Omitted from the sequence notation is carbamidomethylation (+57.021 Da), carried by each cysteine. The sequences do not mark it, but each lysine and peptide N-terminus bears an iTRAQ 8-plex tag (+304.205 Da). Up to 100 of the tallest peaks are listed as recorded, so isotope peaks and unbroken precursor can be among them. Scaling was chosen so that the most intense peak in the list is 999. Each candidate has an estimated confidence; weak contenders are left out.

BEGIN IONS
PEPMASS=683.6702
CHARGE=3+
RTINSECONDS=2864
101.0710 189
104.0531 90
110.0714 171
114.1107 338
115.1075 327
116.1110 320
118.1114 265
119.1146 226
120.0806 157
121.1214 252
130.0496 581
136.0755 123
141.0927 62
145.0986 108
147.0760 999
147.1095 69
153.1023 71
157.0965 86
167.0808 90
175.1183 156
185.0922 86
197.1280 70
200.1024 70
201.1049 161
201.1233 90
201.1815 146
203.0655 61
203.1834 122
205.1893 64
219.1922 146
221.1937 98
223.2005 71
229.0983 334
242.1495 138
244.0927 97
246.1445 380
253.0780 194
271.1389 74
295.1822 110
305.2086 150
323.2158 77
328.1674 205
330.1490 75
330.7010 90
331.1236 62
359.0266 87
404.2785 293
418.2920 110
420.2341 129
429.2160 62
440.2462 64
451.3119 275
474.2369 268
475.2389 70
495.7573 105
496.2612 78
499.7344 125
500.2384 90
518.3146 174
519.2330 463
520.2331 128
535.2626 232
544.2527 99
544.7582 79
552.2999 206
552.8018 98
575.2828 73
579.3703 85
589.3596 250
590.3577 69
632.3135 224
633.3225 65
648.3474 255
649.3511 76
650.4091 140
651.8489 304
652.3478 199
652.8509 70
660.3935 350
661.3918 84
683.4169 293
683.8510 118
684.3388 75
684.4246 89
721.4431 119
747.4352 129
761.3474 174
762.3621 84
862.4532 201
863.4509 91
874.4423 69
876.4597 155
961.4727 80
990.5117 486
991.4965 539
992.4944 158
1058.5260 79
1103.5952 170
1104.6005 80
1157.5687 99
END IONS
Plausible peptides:
1. DDLLDDPSLELPSCR [99%]
Modified residues: only the fixed ones
Chemical formula: C79[13C]7H141N22[15N]O32S
Monoisotopic mass: 2048.0039 Da
Intensity explained: 30%
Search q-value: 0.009
Source protein: Ubiquitin carboxyl-terminal hydrolase 7 (C7M84_001656, A0A3R7ML36)
Organism: Penaeus vannamei
Order not shown by the fragments: L4-D5, P12-C14
Peak labels: 114.1107 = tag reporter, 115.1075 = tag reporter, 116.1110 = tag reporter, 118.1114 = tag reporter, 119.1146 = tag reporter, 121.1214 = tag reporter, 175.1183 = y1+, 305.2086 = intact tag, 420.2341 = b1+, 429.2160 = y7-NH3++, 519.2330 = y4+, 520.2331 = y4+ iso1, 535.2626 = b2+, 632.3135 = y5+, 633.3225 = y5+ iso1, 648.3474 = b3+, 649.3511 = b3+ iso1, 761.3474 = y6+, 874.4423 = y7+, 876.4597 = b5+, 961.4727 = y8+, 991.4965 = b6+, 992.4944 = b6+ iso1, 1058.5260 = y9+, 1157.5687 = b8-H2O+

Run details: Organism of origin: Penaeus vannamei. Experimental condition: material: hepatopancreas; treatment: white spot syndrome virus infection; time: 12 h post infection. Proteolysis was carried out with trypsin. Acquisition instrument: Q Exactive HF.